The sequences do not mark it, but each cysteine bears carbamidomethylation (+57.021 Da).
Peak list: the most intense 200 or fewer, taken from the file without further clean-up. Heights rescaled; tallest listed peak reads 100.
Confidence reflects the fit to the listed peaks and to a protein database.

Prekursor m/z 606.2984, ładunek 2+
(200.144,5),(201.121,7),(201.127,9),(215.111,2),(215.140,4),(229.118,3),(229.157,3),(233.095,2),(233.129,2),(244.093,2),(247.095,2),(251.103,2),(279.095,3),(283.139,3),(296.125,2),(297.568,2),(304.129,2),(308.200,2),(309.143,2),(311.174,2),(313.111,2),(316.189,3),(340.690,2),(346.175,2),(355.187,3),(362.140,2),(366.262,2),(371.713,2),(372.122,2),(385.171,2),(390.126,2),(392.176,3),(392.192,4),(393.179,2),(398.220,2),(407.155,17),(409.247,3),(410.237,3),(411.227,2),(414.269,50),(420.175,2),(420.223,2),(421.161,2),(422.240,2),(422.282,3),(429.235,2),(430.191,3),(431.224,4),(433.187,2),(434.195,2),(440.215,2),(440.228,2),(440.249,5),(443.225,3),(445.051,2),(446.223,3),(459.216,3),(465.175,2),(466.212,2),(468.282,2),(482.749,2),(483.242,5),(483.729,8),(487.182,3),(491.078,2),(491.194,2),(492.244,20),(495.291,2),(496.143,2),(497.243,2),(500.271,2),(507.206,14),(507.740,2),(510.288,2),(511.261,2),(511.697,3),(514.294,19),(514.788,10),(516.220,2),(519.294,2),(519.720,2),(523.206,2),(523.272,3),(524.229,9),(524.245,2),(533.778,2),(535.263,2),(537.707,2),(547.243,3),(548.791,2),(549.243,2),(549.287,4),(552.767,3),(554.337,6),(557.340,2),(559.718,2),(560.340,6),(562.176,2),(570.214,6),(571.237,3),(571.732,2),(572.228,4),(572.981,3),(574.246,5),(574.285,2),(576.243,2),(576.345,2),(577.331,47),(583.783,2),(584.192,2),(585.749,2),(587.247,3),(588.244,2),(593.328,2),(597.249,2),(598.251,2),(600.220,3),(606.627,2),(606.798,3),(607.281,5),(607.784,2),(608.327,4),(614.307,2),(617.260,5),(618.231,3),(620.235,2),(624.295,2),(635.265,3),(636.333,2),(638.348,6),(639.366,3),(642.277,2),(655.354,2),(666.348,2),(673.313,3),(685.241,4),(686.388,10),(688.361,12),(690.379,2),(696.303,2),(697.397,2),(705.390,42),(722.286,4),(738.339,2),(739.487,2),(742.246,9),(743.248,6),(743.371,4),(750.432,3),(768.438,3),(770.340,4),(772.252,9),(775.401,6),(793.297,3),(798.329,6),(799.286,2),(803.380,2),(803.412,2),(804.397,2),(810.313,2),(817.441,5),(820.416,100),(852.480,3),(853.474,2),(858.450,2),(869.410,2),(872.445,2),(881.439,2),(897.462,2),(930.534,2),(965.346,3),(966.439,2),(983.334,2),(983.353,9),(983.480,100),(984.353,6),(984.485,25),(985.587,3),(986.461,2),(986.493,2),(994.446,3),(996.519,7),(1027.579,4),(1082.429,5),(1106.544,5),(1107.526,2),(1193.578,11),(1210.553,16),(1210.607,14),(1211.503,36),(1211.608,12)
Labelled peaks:
mz,ion
414.27,y4
577.33,y5
705.39,y6
820.42,y7
983.48,y8
492.24,y8++
548.79,y9++
229.12,b2
392.18,b3
507.21,b4
635.27,b5
798.33,b6
994.45,b8
688.36,y6-NH3
483.24,y8-H2O++
483.73,y8-NH3++
617.26,b5-H2O
201.12,a2
244.09,int. DQ
251.10,int. YD-CO
279.10,int. YD
407.16,int. YDQ
431.22,int. YPVA
570.21,int. YDQY
984.49,y8 M+1
Leading candidate: DLYDQYPVAK
ID confidence: 0.99
Runners-up: n/a
Modifications: none | Formula: C56H82N12O18 | Bond coverage: 7 of 9 | Protein: Malonyl CoA-acyl carrier protein transacylase (Amuc_1507, B2UL55) | Residues: 20-29 | Residues whose order the peaks leave open: P7-V8, A9-K10

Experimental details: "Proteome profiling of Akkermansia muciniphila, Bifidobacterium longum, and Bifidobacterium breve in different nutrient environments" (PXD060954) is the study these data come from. Sample from Akkermansia muciniphila ATCC BAA-835. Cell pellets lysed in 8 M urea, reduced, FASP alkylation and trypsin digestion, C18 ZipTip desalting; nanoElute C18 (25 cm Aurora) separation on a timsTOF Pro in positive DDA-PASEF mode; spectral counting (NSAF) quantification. Conditions of this sample: strain: ATCC BAA-835; treatment: monoculture; medium: BHI base medium; material: cell pellet; time: 24 h. The proteins underwent trypsin digestion. Recorded on timsTOF Pro.